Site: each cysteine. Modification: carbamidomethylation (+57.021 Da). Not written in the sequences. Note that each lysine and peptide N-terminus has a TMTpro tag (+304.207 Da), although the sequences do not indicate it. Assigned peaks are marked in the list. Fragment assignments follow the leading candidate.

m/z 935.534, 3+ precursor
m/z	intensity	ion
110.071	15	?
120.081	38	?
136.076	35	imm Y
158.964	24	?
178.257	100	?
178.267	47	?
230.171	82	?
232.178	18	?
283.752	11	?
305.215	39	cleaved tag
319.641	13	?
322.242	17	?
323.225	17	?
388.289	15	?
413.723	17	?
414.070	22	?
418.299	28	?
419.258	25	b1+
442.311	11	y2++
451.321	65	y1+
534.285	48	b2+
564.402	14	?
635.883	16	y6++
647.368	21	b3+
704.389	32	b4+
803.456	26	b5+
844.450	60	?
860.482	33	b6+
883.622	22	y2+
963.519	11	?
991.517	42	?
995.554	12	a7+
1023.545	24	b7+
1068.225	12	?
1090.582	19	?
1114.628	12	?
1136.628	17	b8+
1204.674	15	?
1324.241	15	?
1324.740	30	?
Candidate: NDLGVGYLLLGDNDSAKK, probability 90%
Monoisotopic mass: 2803.5901 Da | Bond coverage: 11 of 17 | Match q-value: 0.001 | Protein match: Aspartyl/asparaginyl beta-hydroxylase (Asph, Q8BSY0) | Protein positions: 441-458 | Residues whose order the peaks leave open: L9-D12, N13-A16

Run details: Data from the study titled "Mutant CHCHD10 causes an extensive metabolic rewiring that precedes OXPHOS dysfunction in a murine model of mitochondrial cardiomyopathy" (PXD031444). This one is from Mus musculus. Sample details: material: heart. The digesting enzyme was trypsin. Mass spectrometer Orbitrap Fusion Lumos, fragmentation HCD.